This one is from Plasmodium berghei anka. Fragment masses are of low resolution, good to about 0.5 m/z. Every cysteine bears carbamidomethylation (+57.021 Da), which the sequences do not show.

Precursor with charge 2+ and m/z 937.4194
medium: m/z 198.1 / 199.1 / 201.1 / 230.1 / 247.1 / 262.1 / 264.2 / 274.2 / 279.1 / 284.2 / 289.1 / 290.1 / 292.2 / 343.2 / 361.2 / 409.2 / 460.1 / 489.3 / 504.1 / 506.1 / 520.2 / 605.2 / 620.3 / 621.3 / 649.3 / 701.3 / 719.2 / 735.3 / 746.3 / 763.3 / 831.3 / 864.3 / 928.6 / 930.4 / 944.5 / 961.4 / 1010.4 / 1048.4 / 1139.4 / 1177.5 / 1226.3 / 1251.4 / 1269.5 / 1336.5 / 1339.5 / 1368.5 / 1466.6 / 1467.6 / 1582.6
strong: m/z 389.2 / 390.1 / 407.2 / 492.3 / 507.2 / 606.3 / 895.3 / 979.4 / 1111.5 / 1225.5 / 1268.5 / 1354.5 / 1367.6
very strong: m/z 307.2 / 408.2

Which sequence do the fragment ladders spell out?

At charge 2+, a precursor m/z of 937.4194 gives a neutral mass of 1872.824 Da.

The y ions, taken from the C-terminus, build up from water plus a proton (19.018):
y2 307.2: +288.2 = a gap, perhaps C(+57.02) + K/Q
y3 408.2: +101.0 = T
y4 507.2: +99.0 = V
y5 606.3: +99.1 = V
y6 735.3: +129.0 = E
y7 895.3: +160.0 = C(+57.02)
y8 1010.4: +115.1 = D
y9 1111.5: +101.1 = T
y10 1225.5: +114.0 = N
y11 1354.5: +129.0 = E
y12 1467.6: +113.1 = L/I
y13 1582.6: +115.0 = D
From the final y ion to the whole peptide (MH+): 291.2 = a gap, perhaps C(+57.02) + M, or K/Q + Y

Starting from a proton (1.007), the b series reads from the N-terminus:
b2 292.2: +291.2 = a gap, perhaps C(+57.02) + M, or K/Q + Y
b3 407.2: +115.0 = D
b4 520.2: +113.0 = L/I
b5 649.3: +129.1 = E
b6 763.3: +114.0 = N
b8 979.4: +216.1 = a gap, perhaps D + T, or E + S
b9 1139.4: +160.0 = C(+57.02)
b10 1268.5: +129.1 = E
b11 1367.6: +99.1 = V
b12 1466.6: +99.0 = V
(MH+ - H2O) less the final b ion: 389.2 = residues left unassigned

Sequence with mass gaps: <291.2>DLENTDCEVVT<288.2>. L is written for L/I.

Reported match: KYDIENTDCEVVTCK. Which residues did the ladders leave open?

291.2: KY, 291.158 by calculation
288.2: C[+57.0215]K, 288.126 by calculation
Calculated mass 1872.823 Da; observed 1872.824 Da.

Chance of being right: 99%
Peak assignments:
307.2: y2
408.2: y3
507.2: y4
606.3: y5
735.3: y6
895.3: y7
1010.4: y8
1111.5: y9
1225.5: y10
1354.5: y11
1467.6: y12
1582.6: y13
292.2: b2
407.2: b3
520.2: b4
649.3: b5
763.3: b6
979.4: b8
1139.4: b9
1268.5: b10
1367.6: b11
1466.6: b12
289.1: y2-18
290.1: y2-17
489.3: y4-18
1336.5: y11-18
274.2: b2-18
389.2: b3-18
746.3: b6-17
961.4: b8-18
1251.4: b10-17
264.2: a2
492.3: a4
621.3: a5
928.6: p-18^2
409.2: y3 M+1
1226.3: y10 M+1
1269.5: b10 M+1
1368.5: b11 M+1